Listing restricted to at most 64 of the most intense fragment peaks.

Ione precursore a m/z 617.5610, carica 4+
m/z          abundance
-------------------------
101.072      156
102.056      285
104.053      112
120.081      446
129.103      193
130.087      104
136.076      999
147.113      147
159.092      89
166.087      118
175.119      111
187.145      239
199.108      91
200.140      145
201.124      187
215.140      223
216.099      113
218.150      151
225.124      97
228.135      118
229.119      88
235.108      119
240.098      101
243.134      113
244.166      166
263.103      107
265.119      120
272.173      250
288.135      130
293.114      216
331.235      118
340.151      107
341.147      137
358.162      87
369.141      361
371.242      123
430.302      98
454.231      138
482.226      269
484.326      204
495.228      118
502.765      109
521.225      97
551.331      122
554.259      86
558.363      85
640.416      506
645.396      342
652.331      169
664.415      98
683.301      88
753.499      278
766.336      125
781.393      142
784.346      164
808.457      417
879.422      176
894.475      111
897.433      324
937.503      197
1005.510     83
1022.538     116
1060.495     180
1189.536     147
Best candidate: TSDHIETLYELDIEYSQVLAK (prob. 99%)
PTMs: none
Calculated mass: 2466.2166 Da
Precursor error: -0.7 ppm
Bonds covered: 14 of 20
Precursor neutral mass: 2466.215 Da
Residues whose order the peaks leave open: T1-I5, L11-I13
What each peak is:
  136.076 imm Y
  808.457 y7
  645.396 y6
  897.433 b8
  102.056 imm E
  937.503 y8
  129.103 y1-H2O
  201.124 y2-NH3
  1060.495 b9
  879.422 b8-H2O
  784.346 b7
  101.072 imm Q
  218.150 y2
  1189.536 b10
  147.113 y1
  200.140 y2-H2O
  766.336 b7-H2O
  331.235 y3
  340.151 internal ELD-H2O
  130.087 y1-NH3
  430.302 y4
  521.225 internal YELD
  683.301 b6
  358.162 internal ELD
  554.259 b5
  558.363 y5

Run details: Sample from Homo sapiens. MS2 fragmentation method: HCD.